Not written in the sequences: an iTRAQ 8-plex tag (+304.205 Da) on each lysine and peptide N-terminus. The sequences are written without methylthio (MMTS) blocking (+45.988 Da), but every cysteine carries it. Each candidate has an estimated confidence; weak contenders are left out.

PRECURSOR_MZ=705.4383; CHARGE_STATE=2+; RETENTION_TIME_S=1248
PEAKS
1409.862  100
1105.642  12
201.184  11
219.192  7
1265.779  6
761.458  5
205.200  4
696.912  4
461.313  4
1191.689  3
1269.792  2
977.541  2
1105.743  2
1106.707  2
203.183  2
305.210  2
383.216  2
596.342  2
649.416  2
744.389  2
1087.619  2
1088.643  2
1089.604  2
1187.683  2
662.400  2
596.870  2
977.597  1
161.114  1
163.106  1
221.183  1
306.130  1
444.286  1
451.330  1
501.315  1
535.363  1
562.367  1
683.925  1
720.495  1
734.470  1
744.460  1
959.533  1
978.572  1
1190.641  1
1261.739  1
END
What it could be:
#1 RTQAPTK	85%
Modifications: only the fixed ones
Chemical formula: C47[13C]14H108N18[15N]2O17
Calculated mass: 1408.8612 Da
Error: +0.6 ppm
Share of listed intensity explained: 55%
Bond coverage: 3 of 6
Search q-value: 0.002
Source protein: Large ribosomal subunit protein eL29 (RPL29, P47914)
Protein positions: 150-156
What each peak is: 1409.862 parent, 761.458 b4, 696.912 parent-NH3++, 461.313 b1, 305.210 whole tag, 649.416 y3, 562.367 b2

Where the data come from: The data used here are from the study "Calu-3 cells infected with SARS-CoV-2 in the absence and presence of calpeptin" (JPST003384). organism=Homo sapiens. Recorded for this sample: strain: Calu-3; material: cells. The peptides result from digestion with trypsin. Note that the instrument was TripleTOF 5600.